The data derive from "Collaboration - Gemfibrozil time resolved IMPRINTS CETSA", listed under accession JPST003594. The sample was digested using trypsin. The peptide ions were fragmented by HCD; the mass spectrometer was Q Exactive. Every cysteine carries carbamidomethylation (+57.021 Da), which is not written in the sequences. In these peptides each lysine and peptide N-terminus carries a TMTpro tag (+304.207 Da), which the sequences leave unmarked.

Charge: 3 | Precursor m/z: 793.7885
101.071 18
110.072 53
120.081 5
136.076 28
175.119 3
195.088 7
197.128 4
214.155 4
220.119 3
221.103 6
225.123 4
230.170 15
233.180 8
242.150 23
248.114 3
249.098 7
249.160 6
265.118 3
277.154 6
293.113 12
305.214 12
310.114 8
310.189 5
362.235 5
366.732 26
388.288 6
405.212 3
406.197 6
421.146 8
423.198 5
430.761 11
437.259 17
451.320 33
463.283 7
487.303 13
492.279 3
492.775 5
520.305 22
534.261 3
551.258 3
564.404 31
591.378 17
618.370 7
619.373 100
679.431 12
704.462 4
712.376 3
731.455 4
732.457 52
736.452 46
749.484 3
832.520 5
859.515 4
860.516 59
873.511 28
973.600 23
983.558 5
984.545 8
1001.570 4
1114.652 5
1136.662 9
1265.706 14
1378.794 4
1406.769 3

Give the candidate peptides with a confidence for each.
GTGVIQLYEIQHGDLK (99%)

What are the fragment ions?
immonium Q: 101.07
immonium H: 110.07
immonium Y: 136.08
int(HG): 195.09
int(IQ-CO): 214.16
int(IQ): 242.15
int(LY-CO): 249.16
int(YE-CO): 265.12
int(LY): 277.15
int(YE): 293.11
cleaved tag: 305.21
int(HGD): 310.11
b1: 362.24
int(QLY): 405.21
int(LYE): 406.20
int(HGDL): 423.20
y5²⁺: 437.26
y1: 451.32
b2: 463.28
y6-H2O²⁺: 492.28
y6-NH3²⁺: 492.78
b3: 520.31
y2: 564.40
a4: 591.38
b4: 619.37
y3: 679.43
a5: 704.46
b5: 732.46
y4: 736.45
a6: 832.52
b6: 860.52
y5: 873.51
b7: 973.60
y6-H2O: 983.56
y6-NH3: 984.55
y6: 1001.57
y7: 1114.65
b8: 1136.66
b9: 1265.71
b10: 1378.79
y9: 1406.77

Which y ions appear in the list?
y1, y2, y3, y4, y5, y6, y7 and y9.

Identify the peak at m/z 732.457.
The ion b5 gives the peak at m/z 732.457; it corresponds to the first 5 residues (GTGVI), charge 1+.